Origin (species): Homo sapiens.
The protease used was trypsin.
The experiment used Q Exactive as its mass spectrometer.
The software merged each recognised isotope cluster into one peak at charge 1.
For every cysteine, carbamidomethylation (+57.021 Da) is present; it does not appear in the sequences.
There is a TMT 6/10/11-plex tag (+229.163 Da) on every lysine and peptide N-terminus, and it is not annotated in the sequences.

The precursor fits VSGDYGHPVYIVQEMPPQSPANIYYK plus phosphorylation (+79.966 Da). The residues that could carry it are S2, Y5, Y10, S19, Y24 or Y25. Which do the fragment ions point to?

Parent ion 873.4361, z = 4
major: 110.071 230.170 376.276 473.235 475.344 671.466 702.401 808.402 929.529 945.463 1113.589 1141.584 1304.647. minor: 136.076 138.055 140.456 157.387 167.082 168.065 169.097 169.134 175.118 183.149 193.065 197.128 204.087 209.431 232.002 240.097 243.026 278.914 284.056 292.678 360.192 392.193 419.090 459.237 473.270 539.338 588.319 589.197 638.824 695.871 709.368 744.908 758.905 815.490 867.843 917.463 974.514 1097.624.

The modification sits at S19, so the peptide is VSGDYGHPVYIVQEMPPQS[Phospho]PANIYYK. Placement on S19 fits y3 at 702.401, y5 at 929.529 and y7 at 1097.624; placement on Y24 does not. Fits S19, not Y25: y2 at 539.338, y3 at 702.401 and y5 at 929.529. S19 accounts for b11++ at 709.368, b12++ at 758.905 and b10 at 1304.647, which Y10 cannot do.

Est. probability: 0.99
Matched peaks: 110.07 (imm. H), 136.08 (imm. Y), 169.10 (int(PA)), 169.13 (int(PV-CO)), 197.13 (int(PV)), 230.17 (whole tag), 360.19 (int(PVY)), 376.28 (y1), 473.24 (b7++), 539.34 (y2), 588.32 (b4), 702.40 (y3), 709.37 (b11++), 744.91 (y11-H3PO4++), 758.91 (b12++), 808.40 (b6), 815.49 (y4), 917.46 (a7), 929.53 (y5), 945.46 (b7), 1097.62 (y7), 1113.59 (a9), 1141.58 (b9), 1304.65 (b10)